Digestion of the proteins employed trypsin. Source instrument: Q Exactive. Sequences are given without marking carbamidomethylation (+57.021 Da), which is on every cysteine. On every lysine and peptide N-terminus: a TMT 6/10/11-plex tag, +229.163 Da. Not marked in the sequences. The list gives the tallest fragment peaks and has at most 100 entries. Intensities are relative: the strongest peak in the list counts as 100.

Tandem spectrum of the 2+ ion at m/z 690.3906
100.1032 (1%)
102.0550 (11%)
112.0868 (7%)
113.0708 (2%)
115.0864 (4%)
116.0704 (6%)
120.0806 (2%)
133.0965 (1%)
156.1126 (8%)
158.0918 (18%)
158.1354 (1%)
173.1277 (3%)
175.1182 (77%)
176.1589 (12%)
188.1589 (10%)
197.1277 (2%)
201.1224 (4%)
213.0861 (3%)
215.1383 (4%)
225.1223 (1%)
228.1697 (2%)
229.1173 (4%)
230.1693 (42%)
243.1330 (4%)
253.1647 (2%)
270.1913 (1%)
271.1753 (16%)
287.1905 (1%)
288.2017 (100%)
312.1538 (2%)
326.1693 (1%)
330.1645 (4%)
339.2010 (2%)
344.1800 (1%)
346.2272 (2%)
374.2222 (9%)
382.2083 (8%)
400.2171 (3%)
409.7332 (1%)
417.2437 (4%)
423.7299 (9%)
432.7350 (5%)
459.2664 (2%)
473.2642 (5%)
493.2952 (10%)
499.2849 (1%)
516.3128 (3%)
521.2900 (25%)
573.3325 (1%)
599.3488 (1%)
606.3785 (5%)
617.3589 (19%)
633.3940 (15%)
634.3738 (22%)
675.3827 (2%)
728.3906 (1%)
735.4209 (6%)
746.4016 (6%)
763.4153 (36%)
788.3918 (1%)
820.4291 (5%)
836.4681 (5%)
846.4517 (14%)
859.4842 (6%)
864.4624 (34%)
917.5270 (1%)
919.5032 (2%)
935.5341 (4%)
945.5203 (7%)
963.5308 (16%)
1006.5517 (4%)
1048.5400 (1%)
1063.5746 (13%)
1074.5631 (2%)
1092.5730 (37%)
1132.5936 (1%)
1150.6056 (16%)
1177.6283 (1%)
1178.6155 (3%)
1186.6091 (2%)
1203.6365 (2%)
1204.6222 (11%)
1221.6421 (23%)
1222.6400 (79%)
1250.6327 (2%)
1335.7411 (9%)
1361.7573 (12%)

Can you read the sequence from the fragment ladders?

The neutral mass is 1378.767 Da for the 2+ precursor at m/z 690.3906.

The y series goes from the C-terminus, and its starting value is water plus a proton (19.018):
y1 175.1182: +156.1004 = R
y2 288.2017: +113.0835 = L/I
y3 417.2437: +129.0420 = E
y4 516.3128: +99.0691 = V
y5 617.3589: +101.0461 = T
y6 746.4016: +129.0427 = E
y7 859.4842: +113.0826 = L/I
y8 1006.5517: +147.0675 = F
y9 1063.5746: +57.0229 = G
Delta (MH+ - last y): 316.20 = S with the terminal +229.16

Stepping through the b ions from the N-terminus, beginning from a proton (1.007):
b2 374.2222: +373.2149 = a gap that may be G + S, after taking off the terminal +229.16 (this step gives no order)
b3 521.2900: +147.0678 = F
b4 634.3738: +113.0838 = L/I
b5 763.4153: +129.0415 = E
b6 864.4624: +101.0471 = T
b7 963.5308: +99.0684 = V
b8 1092.5730: +129.0422 = E
Difference between MH+ less water and the last b ion: 269.19 = a gap that may be L/I + R (this step gives no order)

Matched to SGFLETVELR, 1378.766 Da calc. The mass differences alone cannot distinguish L from I.

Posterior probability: 99%
Ion assignments: 102.0550 immonium E; 112.0868 immonium R-NH3; 120.0806 immonium F; 158.0918 y1-NH3; 173.1277 internal-TV-CO; 175.1182 y1; 201.1224 internal-TV; 215.1383 internal-LE-CO; 225.1223 internal-LE-H2O; 229.1173 internal-VE; 230.1693 intact tag; 243.1330 internal-LE; 270.1913 y2-H2O; 271.1753 y2-NH3; 288.2017 y2; 312.1538 internal-ETV-H2O; 326.1693 internal-LET-H2O; 330.1645 internal-ETV; 344.1800 internal-LET; 346.2272 a2; 374.2222 b2; 400.2171 y3-NH3; 417.2437 y3; 493.2952 a3; 499.2849 y4-NH3; 516.3128 y4; 521.2900 b3; 599.3488 y5-H2O; 606.3785 a4; 617.3589 y5; 634.3738 b4; 728.3906 y6-H2O; 735.4209 a5; 746.4016 y6; 763.4153 b5; 836.4681 a6; 846.4517 b6-H2O; 859.4842 y7; 864.4624 b6; 935.5341 a7; 945.5203 b7-H2O; 963.5308 b7; 1006.5517 y8; 1063.5746 y9; 1074.5631 b8-H2O; 1092.5730 b8